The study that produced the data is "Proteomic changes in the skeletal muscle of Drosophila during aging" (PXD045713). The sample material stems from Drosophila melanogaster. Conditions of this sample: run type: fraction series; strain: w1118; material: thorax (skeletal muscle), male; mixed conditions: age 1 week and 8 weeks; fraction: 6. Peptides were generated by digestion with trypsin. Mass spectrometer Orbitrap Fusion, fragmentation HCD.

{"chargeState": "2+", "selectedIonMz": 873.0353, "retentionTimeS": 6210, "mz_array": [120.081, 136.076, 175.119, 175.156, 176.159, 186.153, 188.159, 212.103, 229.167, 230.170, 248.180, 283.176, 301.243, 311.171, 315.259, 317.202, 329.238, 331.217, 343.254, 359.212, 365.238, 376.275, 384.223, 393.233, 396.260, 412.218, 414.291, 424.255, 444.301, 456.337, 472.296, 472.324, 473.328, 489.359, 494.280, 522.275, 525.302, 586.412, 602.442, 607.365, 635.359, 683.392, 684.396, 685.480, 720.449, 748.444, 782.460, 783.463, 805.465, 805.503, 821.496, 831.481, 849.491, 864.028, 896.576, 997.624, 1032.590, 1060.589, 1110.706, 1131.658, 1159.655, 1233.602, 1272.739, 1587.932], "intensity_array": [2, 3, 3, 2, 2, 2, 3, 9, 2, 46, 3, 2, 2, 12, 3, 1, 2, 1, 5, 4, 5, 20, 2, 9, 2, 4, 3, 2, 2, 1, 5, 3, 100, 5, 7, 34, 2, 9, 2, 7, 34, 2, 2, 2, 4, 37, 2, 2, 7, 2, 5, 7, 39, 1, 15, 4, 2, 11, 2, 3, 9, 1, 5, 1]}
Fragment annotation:
  376.275 y1 +K(+229.16)
  473.328 y2 +P
  586.412 y3 +I
  685.480 y4 +V
  896.576 y6 +PN
  997.624 y7 +T
  1110.706 y8 +L
  393.233 b1 +(+229.16)-Y
  522.275 b2 +E
  635.359 b3 +L
  748.444 b4 +L
  849.491 b5 +T
  1060.589 b7 +PN
  1159.655 b8 +V
  1272.739 b9 +I
  831.481 b5-H2O
  365.238 a1
  494.280 a2
  607.365 a3
  720.449 a4
  821.496 a5
  1032.590 a7
  1131.658 a8
  864.028 parent-H2O++
  212.103 internal PN
  311.171 internal PNV
  412.218 internal TPNV
  424.255 internal PNVI
  136.076 immonium Y
  230.170 whole tag
Proposed sequence: (+229.16)-YELLTPNVIPK(+229.16)
Certainty: 99%
Alternatives: none
Modified residues: a TMT 6/10/11-plex tag on the N-terminus and a TMT 6/10/11-plex tag on K11
Error: +1.1 ppm
Backbone bonds with an ion: 9 of 10
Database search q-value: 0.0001
Observed mass: 1744.056 Da
Order not fixed by the main ion series: P6-N7